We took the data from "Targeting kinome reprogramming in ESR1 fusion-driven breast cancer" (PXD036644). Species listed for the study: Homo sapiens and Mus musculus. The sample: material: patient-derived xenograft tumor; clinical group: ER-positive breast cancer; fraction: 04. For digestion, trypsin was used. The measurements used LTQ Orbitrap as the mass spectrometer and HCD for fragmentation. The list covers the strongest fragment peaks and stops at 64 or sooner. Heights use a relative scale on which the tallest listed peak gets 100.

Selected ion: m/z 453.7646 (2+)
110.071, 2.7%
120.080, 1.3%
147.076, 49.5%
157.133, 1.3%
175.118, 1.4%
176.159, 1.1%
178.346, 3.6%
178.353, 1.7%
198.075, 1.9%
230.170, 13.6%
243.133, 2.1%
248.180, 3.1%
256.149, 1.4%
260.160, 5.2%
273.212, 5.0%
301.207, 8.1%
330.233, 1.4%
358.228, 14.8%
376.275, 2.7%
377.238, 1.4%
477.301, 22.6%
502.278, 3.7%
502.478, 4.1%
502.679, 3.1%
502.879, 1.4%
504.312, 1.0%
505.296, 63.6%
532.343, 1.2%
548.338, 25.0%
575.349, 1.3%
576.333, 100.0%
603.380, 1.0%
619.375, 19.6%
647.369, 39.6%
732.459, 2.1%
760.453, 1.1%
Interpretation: (+229.16)-AGFAALQ
Match confidence: 99%
Not ruled out: none found
Formula: C39[13C]4H68N9[15N]O11
Monoisotopic mass: 905.5174 Da
Error: -3.0 ppm
Explained intensity: 91%
Specificity: one end was not made by the enzyme
Residues the ladder does not order: none
Assigned peaks:
ion	m/z
imm F	120.080
y_1	147.076
whole tag	230.170
y_2-NH3	243.133
y_2	260.160
a_1	273.212
b_1	301.207
a_2	330.233
b_2	358.228
a_3	477.301
b_3	505.296
a_4	548.338
b_4	576.333
a_5	619.375
b_5	647.369
a_6	732.459
b_6	760.453